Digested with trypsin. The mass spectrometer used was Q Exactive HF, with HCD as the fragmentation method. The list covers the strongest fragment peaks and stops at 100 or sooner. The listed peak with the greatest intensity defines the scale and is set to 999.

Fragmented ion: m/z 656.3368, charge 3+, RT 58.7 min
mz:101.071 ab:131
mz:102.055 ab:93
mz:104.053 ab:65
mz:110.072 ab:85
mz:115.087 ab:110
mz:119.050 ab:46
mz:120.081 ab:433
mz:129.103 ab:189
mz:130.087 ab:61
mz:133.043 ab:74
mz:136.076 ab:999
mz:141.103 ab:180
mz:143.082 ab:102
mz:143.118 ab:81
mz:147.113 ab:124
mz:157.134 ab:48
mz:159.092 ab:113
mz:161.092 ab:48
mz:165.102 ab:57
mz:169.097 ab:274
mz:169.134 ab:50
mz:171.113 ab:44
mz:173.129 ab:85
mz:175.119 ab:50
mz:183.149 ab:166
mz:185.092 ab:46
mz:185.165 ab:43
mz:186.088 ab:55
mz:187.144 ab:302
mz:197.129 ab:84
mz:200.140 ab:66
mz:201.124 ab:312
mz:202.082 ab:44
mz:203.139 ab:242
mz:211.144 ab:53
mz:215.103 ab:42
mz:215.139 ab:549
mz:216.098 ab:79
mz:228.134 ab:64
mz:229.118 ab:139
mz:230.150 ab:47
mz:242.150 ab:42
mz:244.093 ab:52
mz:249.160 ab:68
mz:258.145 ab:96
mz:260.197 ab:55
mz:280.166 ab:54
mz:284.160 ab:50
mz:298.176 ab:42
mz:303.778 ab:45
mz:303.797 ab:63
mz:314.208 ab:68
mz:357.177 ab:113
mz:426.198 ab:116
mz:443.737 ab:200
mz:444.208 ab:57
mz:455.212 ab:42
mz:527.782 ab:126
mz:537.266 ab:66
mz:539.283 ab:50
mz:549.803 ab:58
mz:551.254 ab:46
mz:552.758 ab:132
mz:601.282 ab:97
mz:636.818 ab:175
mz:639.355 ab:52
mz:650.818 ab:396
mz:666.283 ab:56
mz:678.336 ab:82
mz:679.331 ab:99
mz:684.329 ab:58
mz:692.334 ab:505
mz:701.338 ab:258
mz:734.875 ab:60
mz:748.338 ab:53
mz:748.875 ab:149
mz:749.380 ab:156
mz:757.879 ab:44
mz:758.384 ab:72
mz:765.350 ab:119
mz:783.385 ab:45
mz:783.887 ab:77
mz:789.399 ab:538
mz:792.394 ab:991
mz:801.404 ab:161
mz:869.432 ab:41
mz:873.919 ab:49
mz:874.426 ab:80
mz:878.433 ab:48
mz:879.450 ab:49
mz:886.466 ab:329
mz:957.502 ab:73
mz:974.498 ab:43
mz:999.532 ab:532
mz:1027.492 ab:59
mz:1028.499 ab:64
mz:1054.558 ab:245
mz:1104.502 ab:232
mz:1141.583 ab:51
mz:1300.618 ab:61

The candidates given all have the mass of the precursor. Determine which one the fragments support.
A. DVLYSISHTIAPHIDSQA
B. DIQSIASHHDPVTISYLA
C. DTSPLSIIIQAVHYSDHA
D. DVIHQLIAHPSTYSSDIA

B

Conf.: 0.99
Annotation:
imm. Q 101.071
imm. H 110.072
imm. Y 136.076
a2 201.124
y2 203.139
b2 229.118
int(PVT-H2O) 280.166
int(PVT) 298.176
int(VTI) 314.208
b3 357.177
b4-H2O 426.198
b4 444.208
b5-H2O 539.283
b10++ 552.758
b11++ 601.282
b12++ 650.818
b13-H2O++ 692.334
b13++ 701.338
b14-H2O++ 748.875
b14-NH3++ 749.380
b14++ 757.879
b14++ isotope 758.384
b15-H2O++ 792.394
b15++ 801.404
b16-H2O++ 873.919
b16-NH3++ 874.426
b10 1104.502
b12 1300.618